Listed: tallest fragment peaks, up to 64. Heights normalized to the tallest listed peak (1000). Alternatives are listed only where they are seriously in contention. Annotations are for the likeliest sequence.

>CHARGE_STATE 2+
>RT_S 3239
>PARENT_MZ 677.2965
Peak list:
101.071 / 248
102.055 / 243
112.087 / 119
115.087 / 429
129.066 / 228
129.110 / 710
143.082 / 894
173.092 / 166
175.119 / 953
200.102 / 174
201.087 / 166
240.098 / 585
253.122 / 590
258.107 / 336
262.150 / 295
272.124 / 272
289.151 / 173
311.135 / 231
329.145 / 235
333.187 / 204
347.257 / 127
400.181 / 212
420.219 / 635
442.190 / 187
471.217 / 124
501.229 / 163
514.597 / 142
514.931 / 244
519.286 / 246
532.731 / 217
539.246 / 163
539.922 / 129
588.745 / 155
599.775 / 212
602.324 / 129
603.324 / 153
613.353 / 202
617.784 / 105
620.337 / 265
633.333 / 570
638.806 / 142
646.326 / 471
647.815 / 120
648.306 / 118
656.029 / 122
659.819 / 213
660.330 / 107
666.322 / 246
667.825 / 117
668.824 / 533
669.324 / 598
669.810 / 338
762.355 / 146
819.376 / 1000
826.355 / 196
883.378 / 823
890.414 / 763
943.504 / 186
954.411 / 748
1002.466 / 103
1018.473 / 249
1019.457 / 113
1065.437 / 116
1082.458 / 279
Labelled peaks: 101.071 -> immonium Q, 102.055 -> immonium E, 112.087 -> immonium R-NH3, 115.087 -> a(2)+, 143.082 -> b(2)+, 175.119 -> y(1)+, 262.150 -> y(2)+, 272.124 -> b(3)+, 311.135 -> int. AEQ-H2O, 329.145 -> int. AEQ, 333.187 -> y(3)+, 400.181 -> b(4)+, 420.219 -> y(4)+, 442.190 -> y(8)++, 471.217 -> b(5)+, 519.286 -> y(5)+, 532.731 -> y(10)-H2O++, 602.324 -> y(6)-CH4SO+, 648.306 -> y(6)-H2O+, 666.322 -> y(6)+, 762.355 -> y(7)-CH4SO+, 819.376 -> y(8)-CH4SO+, 826.355 -> y(7)+, 883.378 -> y(8)+, 890.414 -> y(9)-CH4SO+, 954.411 -> y(9)+, 1018.473 -> y(10)-CH4SO+, 1065.437 -> y(10)-NH3+, 1082.458 -> y(10)+
Sequences that fit: {"AAEQAGC[+57.0215]M[+15.9949]VSASR": "99%"}
Modifications: carbamidomethylation on C7 and oxidation on M8 | Molecular formula: C51H88N18O21S2 | Calculated monoisotopic mass: 1352.5813 Da | Explained intensity: 54% | Backbone bonds with an ion: 11 of 12 | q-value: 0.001 | From protein: Peroxisomal leader peptide-processing protease (TYSND1, Q2T9J0) | Position in protein: 11-23 | Species: Homo sapiens | Neutral mass: 1352.578 Da

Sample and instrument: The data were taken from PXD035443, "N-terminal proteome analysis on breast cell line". Species of origin: Homo sapiens. Recorded for this sample: material: cells; extract: N-terminal peptide enrichment; fraction: high-pH reversed-phase fraction 04. Digestion: trypsin. Tandem mass spectra were obtained on Q Exactive by means of HCD fragmentation.